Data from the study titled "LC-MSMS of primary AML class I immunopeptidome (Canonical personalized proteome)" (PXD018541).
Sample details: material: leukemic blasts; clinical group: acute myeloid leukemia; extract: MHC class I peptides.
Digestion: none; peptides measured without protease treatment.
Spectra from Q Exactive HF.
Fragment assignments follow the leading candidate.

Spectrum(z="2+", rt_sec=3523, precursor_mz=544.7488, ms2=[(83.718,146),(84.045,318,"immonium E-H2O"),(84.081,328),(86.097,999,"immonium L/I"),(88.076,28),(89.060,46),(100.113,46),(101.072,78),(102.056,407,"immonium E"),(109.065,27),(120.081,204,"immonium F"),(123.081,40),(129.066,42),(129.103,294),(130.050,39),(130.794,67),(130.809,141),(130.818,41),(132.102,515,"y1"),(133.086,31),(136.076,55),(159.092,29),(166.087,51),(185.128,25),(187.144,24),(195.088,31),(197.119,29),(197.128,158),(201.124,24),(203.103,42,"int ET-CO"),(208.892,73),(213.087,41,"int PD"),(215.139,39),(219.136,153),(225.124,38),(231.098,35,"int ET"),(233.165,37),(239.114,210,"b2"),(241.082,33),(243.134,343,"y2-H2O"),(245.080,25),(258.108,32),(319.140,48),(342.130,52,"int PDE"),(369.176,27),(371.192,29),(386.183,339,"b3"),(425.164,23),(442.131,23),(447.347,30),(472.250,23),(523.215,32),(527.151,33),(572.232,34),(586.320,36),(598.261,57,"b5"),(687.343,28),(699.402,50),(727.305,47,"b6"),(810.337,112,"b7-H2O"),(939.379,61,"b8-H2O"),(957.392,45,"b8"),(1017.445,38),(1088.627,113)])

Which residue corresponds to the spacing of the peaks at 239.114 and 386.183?
gap=147.069; residue=phenylalanine (F); residue mass=147.068

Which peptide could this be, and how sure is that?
{"THFPDETEI": "99%"}

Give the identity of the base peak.
The ion immonium L/I accounts for m/z 86.097: the immonium ion of leucine or isoleucine.

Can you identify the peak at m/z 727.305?
The annotation at m/z 727.305 is b6, which stands for the first 6 residues (THFPDE), charge 1+.